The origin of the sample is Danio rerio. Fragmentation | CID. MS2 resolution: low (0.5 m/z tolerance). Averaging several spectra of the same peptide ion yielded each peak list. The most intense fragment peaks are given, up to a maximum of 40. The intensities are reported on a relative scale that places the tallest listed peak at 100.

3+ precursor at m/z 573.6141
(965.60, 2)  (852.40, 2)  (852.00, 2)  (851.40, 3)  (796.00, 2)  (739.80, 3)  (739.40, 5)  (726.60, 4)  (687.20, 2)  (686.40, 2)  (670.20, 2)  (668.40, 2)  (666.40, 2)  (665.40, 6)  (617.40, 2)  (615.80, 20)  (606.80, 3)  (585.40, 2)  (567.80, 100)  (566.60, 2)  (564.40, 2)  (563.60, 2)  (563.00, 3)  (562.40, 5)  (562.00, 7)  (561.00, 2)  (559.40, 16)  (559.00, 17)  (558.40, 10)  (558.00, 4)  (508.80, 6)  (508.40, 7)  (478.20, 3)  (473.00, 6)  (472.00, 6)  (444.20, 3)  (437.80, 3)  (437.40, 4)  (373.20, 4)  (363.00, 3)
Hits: {"QNFVLTAAHC(cam)VDTSR": 0.99}
Molecular formula: C72H115N23O24S; Calculated monoisotopic mass: 1717.8206 Da; Bond coverage: 6 of 14; Residues the ladder does not order: Q1-F3, H9-V11, D12-R15
Peak identities:
(965.60, 2)[unknown]  (852.40, 2)[unknown]  (852.00, 2)[unknown]  (851.40, 3)[unknown]  (796.00, 2)[unknown]  (739.80, 3)[unknown]  (739.40, 5)[unknown]  (726.60, 4)[unknown]  (687.20, 2)[unknown]  (686.40, 2)[unknown]  (670.20, 2)[unknown]  (668.40, 2)[unknown]  (666.40, 2)[unknown]  (665.40, 6)[y12^2]  (617.40, 2)[unknown]  (615.80, 20)[y11^2]  (606.80, 3)[unknown]  (585.40, 2)[b5-17]  (567.80, 100)[precursor-18^3]  (566.60, 2)[unknown]  (564.40, 2)[unknown]  (563.60, 2)[unknown]  (563.00, 3)[unknown]  (562.40, 5)[unknown]  (562.00, 7)[unknown]  (561.00, 2)[unknown]  (559.40, 16)[y10^2]  (559.00, 17)[unknown]  (558.40, 10)[unknown]  (558.00, 4)[unknown]  (508.80, 6)[y9^2]  (508.40, 7)[unknown]  (478.20, 3)[y4]  (473.00, 6)[unknown]  (472.00, 6)[unknown]  (444.20, 3)[unknown]  (437.80, 3)[y7^2]  (437.40, 4)[unknown]  (373.20, 4)[unknown]  (363.00, 3)[unknown]